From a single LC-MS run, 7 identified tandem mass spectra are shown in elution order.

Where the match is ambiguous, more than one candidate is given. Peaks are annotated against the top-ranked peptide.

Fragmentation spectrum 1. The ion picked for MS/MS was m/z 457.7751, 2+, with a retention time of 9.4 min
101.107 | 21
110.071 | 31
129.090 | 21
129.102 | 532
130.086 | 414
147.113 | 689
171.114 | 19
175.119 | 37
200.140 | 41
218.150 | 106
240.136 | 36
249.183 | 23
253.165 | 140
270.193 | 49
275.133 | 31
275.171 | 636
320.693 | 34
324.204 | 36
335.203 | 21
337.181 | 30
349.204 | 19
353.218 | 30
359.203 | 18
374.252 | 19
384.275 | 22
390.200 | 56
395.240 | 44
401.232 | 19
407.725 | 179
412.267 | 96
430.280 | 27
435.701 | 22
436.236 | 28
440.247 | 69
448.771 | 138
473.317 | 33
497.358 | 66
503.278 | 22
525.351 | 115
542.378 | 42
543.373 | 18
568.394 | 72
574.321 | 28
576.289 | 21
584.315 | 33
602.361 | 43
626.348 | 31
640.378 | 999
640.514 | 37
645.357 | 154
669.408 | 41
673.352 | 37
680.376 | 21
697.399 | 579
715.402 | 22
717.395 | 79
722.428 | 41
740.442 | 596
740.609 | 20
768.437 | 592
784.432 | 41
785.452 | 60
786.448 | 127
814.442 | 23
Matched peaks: y1 +K at 147.11; y2 +A at 218.15; y3 +G at 275.17; y4 +D at 390.20; y5 +I at 503.28; y6 +A at 574.32; y7 +A at 645.36; y8^2 +R at 401.23; b2 +LR at 270.19; b4 +AA at 412.27; b5 +I at 525.35; b6 +D at 640.38; b6^2 at 320.69; b7 +G at 697.40; b7^2 at 349.20; b8 +A at 768.44; y1-18 at 129.10; y1-17 at 130.09; y2-18 at 200.14; y8-17 at 784.43; b2-17 at 253.17; b3-17 at 324.20; b4-17 at 395.24; b7-17 at 680.38; a4 at 384.28; a5 at 497.36; a7 at 669.41; a8 at 740.44; p-18^2 at 448.77; imm K at 101.11
Match: LRAAIDGAK
Confidence: confident
Modified residues: none | Calculated mass: 913.5345 Da | Bonds covered: 8 of 8 | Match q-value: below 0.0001 | Organism: Akkermansia muciniphila | Order not fixed by the main ion series: none

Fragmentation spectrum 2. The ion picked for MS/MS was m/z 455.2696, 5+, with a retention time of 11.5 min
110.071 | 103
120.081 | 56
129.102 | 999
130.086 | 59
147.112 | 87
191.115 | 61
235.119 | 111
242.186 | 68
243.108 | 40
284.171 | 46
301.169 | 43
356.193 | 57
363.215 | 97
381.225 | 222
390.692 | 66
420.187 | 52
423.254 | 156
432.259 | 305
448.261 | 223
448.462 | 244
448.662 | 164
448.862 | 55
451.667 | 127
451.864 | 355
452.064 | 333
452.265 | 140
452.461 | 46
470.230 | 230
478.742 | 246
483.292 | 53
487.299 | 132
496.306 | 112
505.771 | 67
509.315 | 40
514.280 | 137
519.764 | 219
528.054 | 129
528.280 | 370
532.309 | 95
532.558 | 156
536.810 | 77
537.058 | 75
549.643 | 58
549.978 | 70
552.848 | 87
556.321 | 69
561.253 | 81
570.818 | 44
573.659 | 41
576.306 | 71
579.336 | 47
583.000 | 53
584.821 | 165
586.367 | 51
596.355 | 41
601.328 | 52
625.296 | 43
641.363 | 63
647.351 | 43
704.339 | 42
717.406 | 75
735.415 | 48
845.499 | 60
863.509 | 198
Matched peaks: y1 +K at 147.11; y2 +H at 284.17; y3 +P at 381.23; y3^2 at 191.12; y4 +K at 509.32; y8 at 863.51; y8^2 at 432.26; y9^2 +K at 496.31; y10^2 +I at 552.85; y16^3 at 596.36; b8^2 at 478.74; b9^2 +V at 528.28; b10^2 +I at 584.82; b11^2 +I at 641.36; y1-18 at 129.10; y1-17 at 130.09; y3-18 at 363.22; y8-18 at 845.50; y8-18^2 at 423.25; y9-18^2 at 487.30; b4-17^2 at 235.12; b8-17^2 at 470.23; b9-17^2 at 519.76; b10-17^2 at 576.31; p-18^5 at 451.67; p-17^5 at 451.86; int(IK) at 242.19; int(PGTVK) at 483.29; imm H at 110.07; p-17^5 13C at 452.06; p-17^5 13C2 at 452.27; p-17^5 13C3 at 452.46
Match: KEDIERGQVIIKPGTVKPHK
Confidence: confident
Modified residues: none | Calculated mass: 2271.3063 Da | Bonds covered: 10 of 19 | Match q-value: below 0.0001 | Organism: Akkermansia muciniphila | Order not fixed by the main ion series: K1-I4, E5-Q8, P13-V16

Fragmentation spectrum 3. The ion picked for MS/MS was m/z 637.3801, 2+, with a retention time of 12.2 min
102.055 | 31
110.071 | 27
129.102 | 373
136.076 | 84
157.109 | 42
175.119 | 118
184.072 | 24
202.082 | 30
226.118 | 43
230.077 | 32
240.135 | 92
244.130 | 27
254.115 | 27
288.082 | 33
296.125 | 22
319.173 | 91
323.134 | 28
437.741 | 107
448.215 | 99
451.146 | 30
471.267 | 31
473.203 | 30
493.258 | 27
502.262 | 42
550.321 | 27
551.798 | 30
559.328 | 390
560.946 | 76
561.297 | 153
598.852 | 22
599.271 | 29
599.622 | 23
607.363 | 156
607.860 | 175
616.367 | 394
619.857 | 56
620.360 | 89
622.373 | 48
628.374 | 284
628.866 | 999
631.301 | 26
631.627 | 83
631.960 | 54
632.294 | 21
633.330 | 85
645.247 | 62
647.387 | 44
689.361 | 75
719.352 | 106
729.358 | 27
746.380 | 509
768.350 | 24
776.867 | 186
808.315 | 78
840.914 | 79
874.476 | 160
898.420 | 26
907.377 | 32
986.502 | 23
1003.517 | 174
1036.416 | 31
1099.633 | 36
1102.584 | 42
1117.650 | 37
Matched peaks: y1 +R at 175.12; y5 at 647.39; y9 at 1117.65; y9^2 at 559.33; b4 at 471.27; b9 at 1099.63; b9^2 at 550.32; y1-18 at 157.11; p-18^2 at 628.37; p-17^2 at 628.87; imm Y at 136.08
Match: RLSNRPYVIR
Confidence: fairly confident
Modified residues: none | Calculated mass: 1272.7415 Da | Bonds covered: 4 of 9 | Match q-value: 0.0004 | Organism: Akkermansia muciniphila | Order not fixed by the main ion series: L2-N4, P6-I9
Apparently also in the isolation window: NDKDGDYVEKGQLEGSR (3+), giving b2 at 230.08; y3 at 319.17; y4 at 448.22; y5 at 561.30; b6 at 645.25; y6 at 689.36; y7 at 746.38; b7 at 808.32; y8 at 874.48; b8 at 907.38; y9 at 1003.52; b9 at 1036.42; y10 at 1102.58

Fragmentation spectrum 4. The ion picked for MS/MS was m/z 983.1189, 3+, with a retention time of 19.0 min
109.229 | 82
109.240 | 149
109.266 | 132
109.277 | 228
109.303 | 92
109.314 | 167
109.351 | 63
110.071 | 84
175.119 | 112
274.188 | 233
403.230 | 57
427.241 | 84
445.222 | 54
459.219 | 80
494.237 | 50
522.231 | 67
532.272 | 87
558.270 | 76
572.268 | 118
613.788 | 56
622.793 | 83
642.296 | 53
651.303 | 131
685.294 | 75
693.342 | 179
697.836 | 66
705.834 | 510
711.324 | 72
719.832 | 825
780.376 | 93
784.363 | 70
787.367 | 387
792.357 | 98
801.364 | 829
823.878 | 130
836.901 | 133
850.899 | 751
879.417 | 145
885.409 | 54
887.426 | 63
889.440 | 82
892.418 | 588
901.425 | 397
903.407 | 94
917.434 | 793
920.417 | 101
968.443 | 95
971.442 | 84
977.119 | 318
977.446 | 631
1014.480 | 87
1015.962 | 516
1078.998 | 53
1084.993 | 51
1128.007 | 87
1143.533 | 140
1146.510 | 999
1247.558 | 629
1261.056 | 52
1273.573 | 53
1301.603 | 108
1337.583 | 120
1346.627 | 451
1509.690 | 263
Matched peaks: y1 +R at 175.12; y2 +V at 274.19; y3 +E at 403.23; y4 +E at 532.27; y6 +ME at 792.36; y7 +Q at 920.42; y9 +PE at 1146.51; y10 +T at 1247.56; y11 +V at 1346.63; y12 +Y at 1509.69; y13^2 +H at 823.88; y17^2 at 1015.96; y19^2 +SH at 1128.01; y21^2 +HE at 1261.06; b4 at 427.24; b6 +HE at 693.34; b7 +S at 780.38; b8 +H at 917.43; b8^2 at 459.22; b9 +P at 1014.48; b10 +E at 1143.53; b10^2 at 572.27; b11^2 +T at 622.79; b12 +G at 1301.60; b12^2 at 651.30; b13^2 +H at 719.83; b14^2 +Y at 801.36; b15^2 +V at 850.90; b16^2 +T at 901.43; b23^2 at 1337.58; b11-18^2 at 613.79; b12-18^2 at 642.30; b13-17^2 at 711.32; b16-18^2 at 892.42; a8 at 889.44; p-18^3 at 977.12; p-17^3 at 977.45; int(PETGH) at 522.23; int(PETGHY) at 685.29; imm H at 110.07
Match: GVNRHESHPETGHYVTPEQMEEEVR
Confidence: confident
Modified residues: none | Calculated mass: 2946.3315 Da | Bonds covered: 18 of 24 | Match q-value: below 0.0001 | Organism: Akkermansia muciniphila | Order not fixed by the main ion series: G1-R4, H5-E6, P17-E18, M20-E21

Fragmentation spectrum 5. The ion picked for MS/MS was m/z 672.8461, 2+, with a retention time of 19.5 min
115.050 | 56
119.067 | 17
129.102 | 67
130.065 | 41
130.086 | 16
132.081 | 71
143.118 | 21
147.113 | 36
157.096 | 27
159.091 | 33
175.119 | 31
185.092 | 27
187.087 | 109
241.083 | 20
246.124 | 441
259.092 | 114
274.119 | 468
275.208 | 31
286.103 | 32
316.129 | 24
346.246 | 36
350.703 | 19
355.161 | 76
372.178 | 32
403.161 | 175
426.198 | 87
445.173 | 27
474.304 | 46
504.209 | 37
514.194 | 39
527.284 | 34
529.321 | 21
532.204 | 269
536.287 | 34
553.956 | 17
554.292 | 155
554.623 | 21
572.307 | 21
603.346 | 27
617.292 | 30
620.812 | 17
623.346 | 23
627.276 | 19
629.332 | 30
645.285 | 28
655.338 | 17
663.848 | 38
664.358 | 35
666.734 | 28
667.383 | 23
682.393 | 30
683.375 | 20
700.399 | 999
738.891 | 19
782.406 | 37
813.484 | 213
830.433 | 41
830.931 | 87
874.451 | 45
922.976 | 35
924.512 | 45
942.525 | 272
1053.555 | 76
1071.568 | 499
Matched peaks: y1 +K at 147.11; y2 +K at 275.21; y3 +A at 346.25; y4 +Q at 474.30; y5 +E at 603.35; y6 +P at 700.40; y6^2 at 350.70; y7 +I at 813.48; y8 +E at 942.53; y9 +E at 1071.57; y9^2 at 536.29; y10^2 +W at 629.33; b2 +SW at 274.12; b3 +E at 403.16; b4 +E at 532.20; b5 +I at 645.29; y1-18 at 129.10; y1-17 at 130.09; y6-18 at 682.39; y6-17 at 683.38; y8-18 at 924.51; y9-18 at 1053.56; y9-18^2 at 527.28; y10-17^2 at 620.81; b4-18 at 514.19; b5-18 at 627.28; a2 at 246.12; a4 at 504.21; a5 at 617.29; int(EE-18) at 241.08; int(EE) at 259.09; int(WE) at 316.13; int(PEQ) at 355.16; int(EEI) at 372.18; int(PEQA) at 426.20; int(WEE) at 445.17; int(PEQAK) at 554.29; imm W at 159.09
Match: SWEEIPEQAKK
Confidence: confident
Modified residues: none | Calculated mass: 1343.6721 Da | Bonds covered: 10 of 10 | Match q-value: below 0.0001 | Organism: Akkermansia muciniphila | Order not fixed by the main ion series: none

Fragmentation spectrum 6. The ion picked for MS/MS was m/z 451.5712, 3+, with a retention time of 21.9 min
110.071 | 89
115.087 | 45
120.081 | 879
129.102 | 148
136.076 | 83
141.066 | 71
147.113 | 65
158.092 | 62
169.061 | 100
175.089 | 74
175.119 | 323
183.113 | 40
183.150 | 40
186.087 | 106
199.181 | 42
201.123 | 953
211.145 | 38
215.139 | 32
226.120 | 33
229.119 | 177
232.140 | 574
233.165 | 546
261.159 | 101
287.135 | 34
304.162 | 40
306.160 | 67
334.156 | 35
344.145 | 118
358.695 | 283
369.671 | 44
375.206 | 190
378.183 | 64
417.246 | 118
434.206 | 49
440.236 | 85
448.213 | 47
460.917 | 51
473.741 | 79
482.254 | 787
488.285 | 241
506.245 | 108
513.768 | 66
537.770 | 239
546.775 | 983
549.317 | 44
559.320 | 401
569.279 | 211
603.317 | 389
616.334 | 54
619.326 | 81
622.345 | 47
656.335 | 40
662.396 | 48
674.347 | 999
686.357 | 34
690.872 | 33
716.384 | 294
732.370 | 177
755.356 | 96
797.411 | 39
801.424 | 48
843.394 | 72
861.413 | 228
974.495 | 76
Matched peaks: y1 +R at 175.12; y2 +G at 232.14; y4 +TD at 448.21; y8^2 at 482.25; y9^2 +E at 546.78; y10^2 +I at 603.32; b2 +FI at 261.16; y1-17 at 158.09; y6-17 at 686.36; y8-17^2 at 473.74; y9-18^2 at 537.77; a2 at 233.17; int(VT-18) at 183.11; int(VT) at 201.12; int(PYRVTD) at 732.37; imm F at 120.08; imm Y at 136.08
Match: FIEPYRVTDGR
Confidence: confident
Modified residues: none | Calculated mass: 1351.6884 Da | Bonds covered: 6 of 10 | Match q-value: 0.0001 | Organism: Akkermansia muciniphila | Order not fixed by the main ion series: P4-V7, T8-D9
Apparently also in the isolation window: ANPLMPMK (2+), giving y1 at 147.11; b2 at 186.09; y3 at 375.21; y4 at 506.25; y6 at 716.38; b7 at 755.36

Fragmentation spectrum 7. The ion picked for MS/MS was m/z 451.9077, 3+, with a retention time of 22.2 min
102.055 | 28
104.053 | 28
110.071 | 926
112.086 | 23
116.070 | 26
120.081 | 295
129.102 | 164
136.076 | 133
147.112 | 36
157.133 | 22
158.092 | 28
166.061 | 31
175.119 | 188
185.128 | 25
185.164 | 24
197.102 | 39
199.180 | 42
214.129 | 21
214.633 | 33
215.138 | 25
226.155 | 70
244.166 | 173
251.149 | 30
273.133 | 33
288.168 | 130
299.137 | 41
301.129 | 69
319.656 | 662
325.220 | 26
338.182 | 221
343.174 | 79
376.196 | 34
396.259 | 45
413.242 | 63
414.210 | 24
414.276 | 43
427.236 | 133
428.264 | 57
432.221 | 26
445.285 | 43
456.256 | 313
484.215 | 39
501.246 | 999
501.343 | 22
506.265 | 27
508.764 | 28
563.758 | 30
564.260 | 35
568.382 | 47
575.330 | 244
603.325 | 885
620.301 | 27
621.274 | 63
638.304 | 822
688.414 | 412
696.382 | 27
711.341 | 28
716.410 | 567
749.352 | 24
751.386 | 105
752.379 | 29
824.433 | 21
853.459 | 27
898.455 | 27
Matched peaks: y1 +R at 175.12; y2 +Y at 338.18; y3 +Y at 501.25; y4 +H at 638.30; y4^2 at 319.66; y5 +I at 751.39; y5^2 at 376.20; y6 +F at 898.46; b2 +GR at 214.13; b3 +E at 343.17; b4 +L at 456.26; b5 +F at 603.33; b6 +I at 716.41; b7 +H at 853.46; b7^2 at 427.24; b8^2 +Y at 508.76; y1-17 at 158.09; y3-17 at 484.22; y4-17 at 621.27; b2-17 at 197.10; a4 at 428.26; a5 at 575.33; a6 at 688.41; int(IH) at 251.15; int(HY-28) at 273.13; int(HY) at 301.13; int(IHY) at 414.21; imm E at 102.06; imm H at 110.07; imm R-17 at 112.09; imm F at 120.08; imm Y at 136.08
Match: GRELFIHYYR
Confidence: confident
Modified residues: none | Calculated mass: 1352.6990 Da | Bonds covered: 8 of 9 | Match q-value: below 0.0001 | Organism: Akkermansia muciniphila | Order not fixed by the main ion series: G1-R2

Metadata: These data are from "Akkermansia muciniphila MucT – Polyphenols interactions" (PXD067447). The sample analysed here came from Akkermansia muciniphila ATCC BAA-835. Experimental condition: strain: MucT (ATCC BAA-835); material: cells; medium: basal medium; treatment: vehicle control; time: 12 h. Proteins were proteolysed with trypsin. Instrument = Orbitrap Exploris 480; fragmentation = HCD.